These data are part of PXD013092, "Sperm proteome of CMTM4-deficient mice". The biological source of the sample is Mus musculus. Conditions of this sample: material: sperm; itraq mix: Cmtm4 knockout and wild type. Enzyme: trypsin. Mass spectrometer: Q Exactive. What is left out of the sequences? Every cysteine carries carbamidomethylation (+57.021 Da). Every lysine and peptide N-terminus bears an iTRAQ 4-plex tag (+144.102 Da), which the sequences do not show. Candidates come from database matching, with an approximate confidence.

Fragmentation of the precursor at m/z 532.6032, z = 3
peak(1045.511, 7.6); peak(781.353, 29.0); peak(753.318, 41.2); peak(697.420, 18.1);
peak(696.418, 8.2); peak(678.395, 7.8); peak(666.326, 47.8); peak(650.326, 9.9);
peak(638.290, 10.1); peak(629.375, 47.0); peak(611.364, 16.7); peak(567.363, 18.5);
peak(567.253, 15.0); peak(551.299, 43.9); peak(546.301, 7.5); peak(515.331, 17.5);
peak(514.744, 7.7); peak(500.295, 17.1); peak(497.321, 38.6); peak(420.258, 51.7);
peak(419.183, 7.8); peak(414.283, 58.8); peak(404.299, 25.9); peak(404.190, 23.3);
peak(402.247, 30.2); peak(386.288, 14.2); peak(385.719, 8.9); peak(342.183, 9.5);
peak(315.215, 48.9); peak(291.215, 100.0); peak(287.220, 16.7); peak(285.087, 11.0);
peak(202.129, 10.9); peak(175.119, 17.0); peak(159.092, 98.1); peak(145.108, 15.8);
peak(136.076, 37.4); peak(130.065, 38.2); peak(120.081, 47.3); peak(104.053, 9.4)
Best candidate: GIVTNWDDMEK
Estimated probability: 0.99
PTMs: only the fixed ones; Molecular formula: C64[13C]6H110N16[15N]2O22S; Calculated monoisotopic mass: 1594.7905 Da; Precursor mass error: -1.7 ppm; Backbone bonds with an ion: 10 of 10; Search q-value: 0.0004; Peptide ends: one end was not made by the enzyme; Order not shown by the fragments: none
What each peak is:
ion	m/z
y1	291.22
imm W	159.09
b3	414.28
y2	420.26
b2	315.22
y4	666.33
b5	629.38
y3	551.30
b4-H2O	497.32
y2-H2O	402.25
y5	781.35
b4	515.33
b5-H2O	611.36
a2	287.22
tag ion	145.11
a3	386.29
b1	202.13
imm M	104.05
b8	1045.51